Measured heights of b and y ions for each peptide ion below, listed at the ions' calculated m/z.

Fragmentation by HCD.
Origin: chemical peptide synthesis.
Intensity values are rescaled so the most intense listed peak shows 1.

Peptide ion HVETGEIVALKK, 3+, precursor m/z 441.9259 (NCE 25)
'147.113','0.05' [y1]  '194.650','0.01' [y3 2+]  '230.168','0.04' [y4 2+]  '234.116','0.01' [b4 2+]  '237.135','0.09' [b2]  '262.627','0.01' [b5 2+]
'275.208','0.08' [y2]  '279.702','0.25' [y5 2+]  '327.148','0.05' [b6 2+]  '336.244','0.16' [y6 2+]  '366.177','0.04' [b3]  '383.690','0.06' [b7 2+]
'388.292','0.15' [y3]  '400.766','0.01' [y7 2+]  '429.276','0.02' [y8 2+]  '433.224','0.07' [b8 2+]  '459.329','0.75' [y4]  '467.225','0.06' [b4]
'468.743','0.02' [b9 2+]  '479.800','0.02' [y9 2+]  '524.246','0.18' [b5]  '525.285','0.01' [b10 2+]  '544.322','0.06' [y10 2+]  '558.397','0.71' [y5]
'589.332','0.01' [b11 2+]  '593.856','0.05' [y11 2+]  '653.289','1.00' [b6]  '671.481','0.15' [y6]  '766.373','0.46' [b7]  '800.524','0.02' [y7]
'857.545','0.01' [y8]  '865.441','0.03' [b8]  '936.479','0.02' [b9]  '958.593','0.01' [y9]  '1049.563','0.02' [b10]  '1087.636','0.01' [y10]

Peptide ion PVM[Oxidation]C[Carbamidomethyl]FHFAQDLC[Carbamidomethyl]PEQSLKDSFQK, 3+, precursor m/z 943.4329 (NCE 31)
'147.113','0.18' [y1]  '197.128','0.17' [b2]  '275.171','0.08' [y2]  '344.164','0.07' [b3]  '468.199','0.07' [b7 2+]  '503.717','0.06' [b8 2+]
'509.272','0.17' [y4]  '540.788','0.06' [y9 2+]  '567.747','0.13' [b9 2+]  '624.299','0.15' [y5]  '625.260','1.00' [b10 2+]  '653.836','0.60' [y11 2+]
'681.802','0.09' [b11 2+]  '733.851','0.13' [y12 2+]  '752.394','0.18' [y6]  '761.817','0.08' [b12 2+]  '788.322','0.18' [b6]  '790.393','0.06' [y13 2+]
'865.478','0.12' [y7]  '911.936','0.21' [y15 2+]  '935.390','0.08' [b7]  '952.510','0.25' [y8]  '1006.427','0.09' [b8]  '1020.988','0.07' [y17 2+]
'1080.568','0.13' [y9]  '1089.518','0.10' [y18 2+]  '1134.486','0.07' [b9]  '1209.611','0.09' [y10]  '1249.513','0.13' [b10]  '1306.664','0.81' [y11]
'1362.597','0.19' [b11]  '1466.694','0.12' [y12]  '1522.628','0.12' [b12]

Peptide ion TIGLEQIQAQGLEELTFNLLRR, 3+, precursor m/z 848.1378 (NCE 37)
'175.119','1.00' [y1]  '215.139','0.55' [b2]  '272.160','0.65' [b3]  '385.245','0.13' [b4]  '514.287','0.09' [b5]  '516.819','0.15' [y8 2+]
'581.341','0.13' [y9 2+]  '642.346','0.12' [b6]  '730.915','0.34' [y12 2+]  '830.462','0.63' [y14 2+]  '894.492','0.73' [y15 2+]  '951.034','0.56' [y16 2+]
'1015.063','0.52' [y17 2+]  '1079.584','0.30' [y18 2+]  '1164.637','0.61' [y20 2+]

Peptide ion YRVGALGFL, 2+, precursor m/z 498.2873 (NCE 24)
'132.102','0.46' [y1]  '279.170','0.29' [y2]  '320.172','0.07' [b2]  '330.695','0.01' [b6 2+]  '336.192','0.08' [y3]  '359.206','0.07' [b7 2+]
'419.240','0.18' [b3]  '432.740','0.23' [b8 2+]  '449.276','0.04' [y4]  '476.262','0.02' [b4]  '520.313','0.01' [y5]  '547.299','0.12' [b5]
'577.334','0.01' [y6]  '660.383','0.37' [b6]  '676.403','0.04' [y7]  '717.404','1.00' [b7]  '832.504','0.01' [y8]  '864.473','0.94' [b8]

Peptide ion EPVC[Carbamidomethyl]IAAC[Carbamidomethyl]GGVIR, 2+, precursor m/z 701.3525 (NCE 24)
'175.119','0.08' [y1]  '227.103','0.04' [b2]  '288.203','0.07' [y2]  '326.171','0.02' [b3]  '387.271','0.02' [y3]  '444.293','0.04' [y4]
'486.202','0.03' [b4]  '501.314','0.14' [y5]  '538.771','0.16' [y10 2+]  '588.305','0.06' [y11 2+]  '599.286','0.07' [b5]  '636.831','0.05' [y12 2+]
'661.345','0.31' [y6]  '670.323','0.04' [b6]  '732.382','0.53' [y7]  '741.360','0.01' [b7]  '803.419','1.00' [y8]  '916.503','0.27' [y9]
'1076.534','0.19' [y10]  '1175.602','0.06' [y11]

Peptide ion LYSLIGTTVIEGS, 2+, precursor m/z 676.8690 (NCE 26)
'106.050','0.41' [y1]  '163.071','1.00' [y2]  '277.155','0.59' [b2]  '292.114','0.54' [y3]  '364.187','0.61' [b3]  '405.198','0.51' [y4]
'477.271','0.50' [b4]  '504.266','0.12' [y5]  '590.355','0.34' [b5]  '605.314','0.21' [y6]  '647.376','0.08' [b6]  '748.424','0.11' [b7]
'763.383','0.29' [y8]  '849.472','0.12' [b8]  '876.467','0.18' [y9]  '948.540','0.16' [b9]  '1061.624','0.13' [b10]  '1190.667','0.08' [b11]

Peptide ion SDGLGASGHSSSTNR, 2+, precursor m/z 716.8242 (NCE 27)
'260.088','0.20' [b3]  '466.713','0.11' [y9 2+]  '502.231','0.14' [y10 2+]  '530.742','0.40' [y11 2+]  '564.274','0.13' [y5]  '587.284','0.12' [y12 2+]
'615.795','1.00' [y13 2+]  '651.306','0.25' [y6]  '673.308','0.09' [y14 2+]  '782.343','0.13' [b9]  '788.365','0.15' [y7]  '845.386','0.21' [y8]
'932.418','0.49' [y9]  '1003.455','0.16' [y10]  '1060.477','0.37' [y11]  '1258.529','0.09' [b14]

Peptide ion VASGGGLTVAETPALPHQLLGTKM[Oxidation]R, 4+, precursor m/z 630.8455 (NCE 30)
'171.113','0.38' [b2]  '175.119','0.16' [y1]  '258.145','0.07' [b3]  '372.188','0.09' [b5]  '493.282','0.28' [y13 3+]  '526.964','0.10' [y14 3+]
'542.293','0.07' [b7]  '550.306','0.11' [y9 2+]  '598.832','0.57' [y10 2+]  '608.318','0.20' [y5]  '643.341','0.16' [b8]  '655.374','0.07' [y11 2+]
'690.893','0.11' [y12 2+]  '739.419','1.00' [y13 2+]  '742.409','0.13' [b9]  '789.943','0.30' [y14 2+]  '854.464','0.24' [y15 2+]  '889.983','0.34' [y16 2+]
'939.517','0.16' [y17 2+]  '990.041','0.11' [y18 2+]  '1196.657','0.14' [y10]

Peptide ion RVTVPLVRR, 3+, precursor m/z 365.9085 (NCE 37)
'166.114','0.01' [y2 2+]  '175.119','1.00' [y1]  '179.116','0.01' [b3 2+]  '215.648','0.04' [y3 2+]  '256.177','0.25' [b2]  '277.176','0.02' [b5 2+]
'320.716','0.52' [y5 2+]  '331.220','0.07' [y2]  '357.224','0.73' [b3]  '370.250','0.12' [y6 2+]  '420.774','0.09' [y7 2+]  '430.288','0.14' [y3]
'456.293','0.75' [b4]  '461.303','0.03' [b8 2+]  '470.309','0.25' [y8 2+]  '543.373','0.09' [y4]  '553.346','0.01' [b5]  '640.425','0.24' [y5]
'666.430','0.08' [b6]  '739.494','0.02' [y6]  '765.498','0.04' [b7]  '840.541','0.02' [y7]  '939.610','0.01' [y8]

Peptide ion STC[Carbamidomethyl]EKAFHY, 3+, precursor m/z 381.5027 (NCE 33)
'182.081','0.43' [y1]  '189.087','0.14' [b2]  '319.140','1.00' [y2]  '333.174','0.06' [y5 2+]  '397.695','0.06' [y6 2+]  '466.208','0.24' [y3]
'477.711','0.31' [y7 2+]  '528.234','0.18' [y8 2+]  '537.246','0.38' [y4]  '665.341','0.31' [y5]  '794.383','0.22' [y6]  '954.414','0.04' [y7]

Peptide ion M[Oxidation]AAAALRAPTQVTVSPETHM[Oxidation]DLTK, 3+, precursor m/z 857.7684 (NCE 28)
'147.113','0.06' [y1]  '219.080','0.74' [b2]  '248.160','0.12' [y2]  '290.117','0.44' [b3]  '361.154','0.21' [b4]  '361.245','0.08' [y3]
'431.210','0.07' [y7 2+]  '432.191','0.15' [b5]  '544.258','0.59' [y9 2+]  '549.790','0.56' [b11 2+]  '587.774','0.54' [y10 2+]  '599.324','0.50' [b12 2+]
'623.307','0.06' [y5]  '637.308','0.12' [y11 2+]  '649.848','0.46' [b13 2+]  '687.832','0.25' [y12 2+]  '699.382','0.05' [b14 2+]  '701.376','0.11' [b7]
'737.366','0.10' [y13 2+]  '742.898','0.15' [b15 2+]  '760.366','0.08' [y6]  '772.413','0.18' [b8]  '861.413','0.10' [y7]  '970.514','0.09' [b10]
'990.456','0.05' [y8]  '1014.015','0.07' [y18 2+]  '1070.557','0.11' [y19 2+]  '1087.509','1.00' [y9]  '1098.572','0.20' [b11]  '1106.076','0.21' [y20 2+]
'1141.594','0.30' [y21 2+]  '1162.572','0.03' [b22 2+]  '1174.541','0.78' [y10]  '1177.113','0.23' [y22 2+]  '1197.641','0.18' [b12]  '1212.631','0.06' [y23 2+]
'1213.096','0.11' [b23 2+]  '1273.609','0.24' [y11]  '1298.688','0.11' [b13]  '1374.657','0.33' [y12]  '1397.757','0.13' [b14]  '1473.725','0.07' [y13]
'1484.789','0.10' [b15]

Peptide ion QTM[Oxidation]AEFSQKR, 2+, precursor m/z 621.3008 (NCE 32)
'175.119','0.40' [y1]  '230.114','0.20' [b2]  '303.214','0.11' [y2]  '377.149','0.04' [b3]  '397.711','0.04' [y6 2+]  '431.272','0.12' [y3]
'433.230','0.09' [y7 2+]  '448.186','0.03' [b4]  '506.748','0.23' [y8 2+]  '518.305','0.54' [y4]  '557.271','0.21' [y9 2+]  '665.373','1.00' [y5]
'794.416','0.64' [y6]  '865.453','0.81' [y7]  '1012.488','0.30' [y8]

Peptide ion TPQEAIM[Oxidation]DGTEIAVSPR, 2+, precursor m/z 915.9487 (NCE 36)
'175.119','0.28' [y1]  '199.108','0.23' [b2]  '272.172','0.30' [y2]  '327.166','0.21' [b3]  '359.204','0.48' [y3]  '456.209','0.37' [b4]
'458.272','0.15' [y4]  '527.246','0.38' [b5]  '529.309','0.39' [y5]  '640.330','0.08' [b6]  '642.393','0.33' [y6]  '688.348','0.06' [y13 2+]
'771.436','0.18' [y7]  '872.484','0.11' [y8]  '929.505','1.00' [y9]  '1044.532','0.51' [y10]  '1191.567','0.19' [y11]  '1304.651','0.08' [y12]
'1375.689','0.08' [y13]  '1504.731','0.04' [y14]

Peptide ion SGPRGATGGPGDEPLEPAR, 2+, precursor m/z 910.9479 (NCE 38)
'175.119','0.29' [y1]  '242.114','0.02' [b3]  '246.156','0.01' [y2]  '343.209','0.73' [y3]  '398.215','0.13' [b4]  '448.223','0.01' [b11 2+]
'455.236','0.02' [b5]  '472.251','0.07' [y4]  '505.736','0.07' [b12 2+]  '526.273','0.05' [b6]  '570.257','0.07' [b13 2+]  '585.336','0.02' [y5]
'618.784','0.01' [b14 2+]  '627.321','0.02' [b7]  '682.388','0.65' [y6]  '684.342','0.05' [b8]  '741.364','0.11' [b9]  '811.431','0.73' [y7]
'838.921','0.01' [y17 2+]  '867.432','0.02' [y18 2+]  '895.438','0.05' [b11]  '983.479','0.02' [y9]  '1010.465','1.00' [b12]  '1080.532','0.11' [y10]
'1137.553','0.09' [y11]  '1139.508','0.32' [b13]  '1194.575','0.14' [y12]  '1295.623','0.09' [y13]  '1349.644','0.05' [b15]  '1366.660','0.02' [y14]
'1423.681','0.11' [y15]  '1478.687','0.15' [b16]